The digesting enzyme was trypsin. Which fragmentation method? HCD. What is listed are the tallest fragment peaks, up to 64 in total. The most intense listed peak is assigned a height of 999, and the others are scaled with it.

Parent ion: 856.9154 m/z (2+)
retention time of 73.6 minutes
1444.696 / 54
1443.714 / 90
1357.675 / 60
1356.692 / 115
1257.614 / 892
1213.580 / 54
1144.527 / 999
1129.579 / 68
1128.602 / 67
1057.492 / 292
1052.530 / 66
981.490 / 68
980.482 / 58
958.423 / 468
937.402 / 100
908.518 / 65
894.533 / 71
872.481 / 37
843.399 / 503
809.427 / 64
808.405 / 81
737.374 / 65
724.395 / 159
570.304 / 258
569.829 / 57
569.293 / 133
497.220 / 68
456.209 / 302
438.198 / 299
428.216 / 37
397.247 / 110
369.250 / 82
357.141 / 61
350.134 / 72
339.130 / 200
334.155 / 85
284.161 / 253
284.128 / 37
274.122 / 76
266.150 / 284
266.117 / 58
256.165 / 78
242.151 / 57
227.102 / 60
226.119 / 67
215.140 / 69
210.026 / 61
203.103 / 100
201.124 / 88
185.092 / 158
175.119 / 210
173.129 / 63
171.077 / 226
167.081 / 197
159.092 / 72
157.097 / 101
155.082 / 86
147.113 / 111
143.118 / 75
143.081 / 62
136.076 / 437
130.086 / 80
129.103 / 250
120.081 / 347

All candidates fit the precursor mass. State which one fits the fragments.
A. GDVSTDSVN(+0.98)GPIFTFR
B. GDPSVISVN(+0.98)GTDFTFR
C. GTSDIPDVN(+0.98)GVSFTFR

The answer is B, GDPSVISVN(+0.98)GTDFTFR. Matches (b and y ions) = 2 for A, 12 for B and 2 for C.

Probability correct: 99%
Ions assigned: 1144.527 y10 | 1257.614 y11 | 843.399 y7 | 958.423 y8 | 120.081 imm. F | 456.209 b5 | 438.198 b5-H2O | 1057.492 y9 | 266.150 int PSV-H2O | 570.304 y4 | 284.161 int PSV | 175.119 y1 | 339.130 b4-H2O | 167.081 int PS-H2O | 185.092 int PS | 569.293 b6 | 1356.692 y12 | 397.247 int PSVI | 157.097 int PS-CO | 1443.714 y13 | 201.124 int IS | 173.129 int IS-CO | 357.141 b4 | 428.216 a5